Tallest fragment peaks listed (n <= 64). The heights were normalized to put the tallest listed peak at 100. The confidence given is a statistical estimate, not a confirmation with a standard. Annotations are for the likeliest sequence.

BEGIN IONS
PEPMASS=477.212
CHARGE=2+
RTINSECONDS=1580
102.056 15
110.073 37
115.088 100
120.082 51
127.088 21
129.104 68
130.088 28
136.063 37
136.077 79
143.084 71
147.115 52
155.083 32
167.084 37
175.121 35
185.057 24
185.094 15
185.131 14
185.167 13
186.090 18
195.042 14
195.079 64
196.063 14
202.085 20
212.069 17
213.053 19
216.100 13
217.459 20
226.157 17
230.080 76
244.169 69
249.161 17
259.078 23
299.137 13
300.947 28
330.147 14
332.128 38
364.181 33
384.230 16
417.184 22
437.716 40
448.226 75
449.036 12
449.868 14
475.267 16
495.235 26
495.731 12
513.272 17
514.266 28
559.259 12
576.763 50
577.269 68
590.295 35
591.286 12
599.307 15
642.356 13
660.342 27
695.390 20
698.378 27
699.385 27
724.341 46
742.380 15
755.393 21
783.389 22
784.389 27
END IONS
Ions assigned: 147.12 y1; 244.17 y2; 448.23 y4; 577.27 y5; 724.34 y6; 230.08 b2; 129.10 y1-H2O; 130.09 y1-NH3; 226.16 y2-H2O; 384.23 y4-CH4SO; 216.10 y4-NH3²⁺; 513.27 y5-CH4SO; 559.26 y5-H2O; 660.34 y6-CH4SO; 212.07 b2-H2O; 213.05 b2-NH3; 202.09 a2; 102.06 immonium E; 120.08 immonium F
Best hit: DNFEGM[+15.9949]PK (high)
Modifications: oxidation on M6; Formula: C40H60N10O15S; Monoisotopic mass: 952.3960 Da; Intensity explained: 36%; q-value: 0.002; Protein: Cell shape-determining protein MreB (mreB, A0AB35G1H5); Measured neutral mass: 952.409 Da

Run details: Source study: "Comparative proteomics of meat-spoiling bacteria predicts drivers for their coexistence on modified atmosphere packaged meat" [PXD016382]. Experimental condition: material: bacterial cells; medium: meat simulation medium; time: exponential growth phase. The proteins were cleaved with trypsin. Measured on Q Exactive HF-X (HCD).